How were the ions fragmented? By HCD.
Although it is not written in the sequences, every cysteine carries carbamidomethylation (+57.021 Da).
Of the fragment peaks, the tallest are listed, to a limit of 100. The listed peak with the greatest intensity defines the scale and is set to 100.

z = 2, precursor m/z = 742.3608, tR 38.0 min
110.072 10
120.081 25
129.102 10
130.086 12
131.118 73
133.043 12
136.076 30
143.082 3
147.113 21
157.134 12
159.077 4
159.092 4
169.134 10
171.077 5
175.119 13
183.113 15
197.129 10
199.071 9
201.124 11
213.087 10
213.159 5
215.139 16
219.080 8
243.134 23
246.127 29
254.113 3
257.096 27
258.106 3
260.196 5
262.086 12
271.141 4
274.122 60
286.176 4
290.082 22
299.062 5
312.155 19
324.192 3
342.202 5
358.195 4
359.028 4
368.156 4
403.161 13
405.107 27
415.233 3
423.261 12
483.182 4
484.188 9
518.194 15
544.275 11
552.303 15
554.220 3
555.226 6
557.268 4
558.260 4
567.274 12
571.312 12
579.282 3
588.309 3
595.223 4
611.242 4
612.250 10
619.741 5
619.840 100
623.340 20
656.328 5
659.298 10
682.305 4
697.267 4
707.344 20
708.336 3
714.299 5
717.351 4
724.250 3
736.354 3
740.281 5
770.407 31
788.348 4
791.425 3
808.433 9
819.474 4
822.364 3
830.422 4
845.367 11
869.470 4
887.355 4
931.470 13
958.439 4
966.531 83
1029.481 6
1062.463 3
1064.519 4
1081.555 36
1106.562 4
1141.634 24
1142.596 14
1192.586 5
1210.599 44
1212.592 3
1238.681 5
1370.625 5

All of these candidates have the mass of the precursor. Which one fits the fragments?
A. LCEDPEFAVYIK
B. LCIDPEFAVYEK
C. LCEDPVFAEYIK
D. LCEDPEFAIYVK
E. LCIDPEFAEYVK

Answer: C
Match counts for b and y ions: 11 for A, 4 for B, 14 for C, 9 for D and 4 for E.

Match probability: 0.99
What each peak is: 120.081 = imm(F); 129.102 = y1-H2O; 130.086 = y1-NH3; 133.043 = imm(C(cam)); 136.076 = imm(Y); 147.113 = y1; 246.127 = a2; 260.196 = y2; 274.122 = b2; 312.155 = DPV internal; 403.161 = b3; 405.107 = CED internal; 415.233 = PVFA internal; 423.261 = y3; 518.194 = b4; 544.275 = PVFAE internal; 552.303 = y4; 623.340 = y5; 707.344 = PVFAEY internal; 770.407 = y6; 869.470 = y7; 966.531 = y8; 1064.519 = y9-NH3; 1081.555 = y9; 1192.586 = y10-H2O; 1210.599 = y10; 1370.625 = y11